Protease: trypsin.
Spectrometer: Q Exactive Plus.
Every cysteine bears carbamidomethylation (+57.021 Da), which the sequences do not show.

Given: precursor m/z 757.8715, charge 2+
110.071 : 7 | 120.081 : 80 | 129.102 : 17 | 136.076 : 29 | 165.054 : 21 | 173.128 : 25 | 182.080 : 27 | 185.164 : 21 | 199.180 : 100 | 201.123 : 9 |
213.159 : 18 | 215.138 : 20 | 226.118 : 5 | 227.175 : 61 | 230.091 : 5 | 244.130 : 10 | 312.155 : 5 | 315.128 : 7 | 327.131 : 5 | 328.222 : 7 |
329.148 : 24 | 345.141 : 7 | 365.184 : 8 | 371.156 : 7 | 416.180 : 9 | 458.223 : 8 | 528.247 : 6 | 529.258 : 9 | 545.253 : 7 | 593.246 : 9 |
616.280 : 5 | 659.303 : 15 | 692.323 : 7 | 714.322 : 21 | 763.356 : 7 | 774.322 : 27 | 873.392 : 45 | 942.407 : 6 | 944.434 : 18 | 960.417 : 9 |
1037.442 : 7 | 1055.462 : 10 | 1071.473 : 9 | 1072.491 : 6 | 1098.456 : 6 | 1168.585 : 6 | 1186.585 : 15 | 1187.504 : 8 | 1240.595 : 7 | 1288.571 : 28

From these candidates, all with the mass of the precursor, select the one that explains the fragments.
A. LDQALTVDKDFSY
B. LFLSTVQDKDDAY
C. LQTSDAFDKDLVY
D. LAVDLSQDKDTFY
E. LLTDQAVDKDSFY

Option E.

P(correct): 0.99
Fragment annotation:
- 199.180: a2
- 120.081: imm. F
- 227.175: b2
- 873.392: y7
- 136.076: imm. Y
- 1288.571: y11
- 774.322: y6
- 182.080: y1
- 329.148: y2
- 215.138: LT internal
- 944.434: y8
- 659.303: y5
- 1186.585: b11
- 244.130: DK internal
- 1055.462: y9-NH3
- 416.180: y3
- 1187.504: y10
- 458.223: LTDQ internal
- 315.128: DQA internal
- 328.222: b3
- 345.141: TDQ internal
- 692.323: y12-H2O²⁺
- 1168.585: b11-H2O
- 1072.491: y9
- 327.131: TDQ-H2O internal